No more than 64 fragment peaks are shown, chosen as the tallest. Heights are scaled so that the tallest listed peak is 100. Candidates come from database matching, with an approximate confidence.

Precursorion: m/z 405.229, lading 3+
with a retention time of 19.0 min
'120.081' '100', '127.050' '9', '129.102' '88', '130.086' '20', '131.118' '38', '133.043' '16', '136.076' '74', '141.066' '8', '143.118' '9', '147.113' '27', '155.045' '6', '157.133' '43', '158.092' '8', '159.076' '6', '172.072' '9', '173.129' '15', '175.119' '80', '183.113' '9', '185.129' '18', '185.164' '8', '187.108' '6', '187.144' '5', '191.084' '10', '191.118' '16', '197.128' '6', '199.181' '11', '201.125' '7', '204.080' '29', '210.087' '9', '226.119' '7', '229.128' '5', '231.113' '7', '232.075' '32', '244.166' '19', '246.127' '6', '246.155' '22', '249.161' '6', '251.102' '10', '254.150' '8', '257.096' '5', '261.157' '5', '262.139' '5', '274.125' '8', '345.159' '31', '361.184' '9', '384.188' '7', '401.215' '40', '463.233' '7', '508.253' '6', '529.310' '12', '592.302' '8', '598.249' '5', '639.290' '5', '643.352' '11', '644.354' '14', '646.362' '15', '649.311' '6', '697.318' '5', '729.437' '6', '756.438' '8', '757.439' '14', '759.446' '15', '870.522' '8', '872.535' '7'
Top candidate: LC(+57.02)ALLNKPER, confident
PTMs: carbamidomethylation on C2
Formula: C52H92N16O15S
Calculated mass: 1212.6649 Da
Matched intensity: 21%
Backbone bonds with an ion: 7 of 9
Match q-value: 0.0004
Order not shown by the fragments: L1-C2, P8-E9
Explained peaks:
175.12	y1
401.22	y3
345.16	b3
133.04	imm(C(cam))
529.31	y4
643.35	y5
158.09	y1-NH3
756.44	y6
274.13	b2
384.19	y3-NH3
246.13	a2

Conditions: Digestion enzyme: trypsin. Mass spectrometer Q Exactive HF, fragmentation HCD.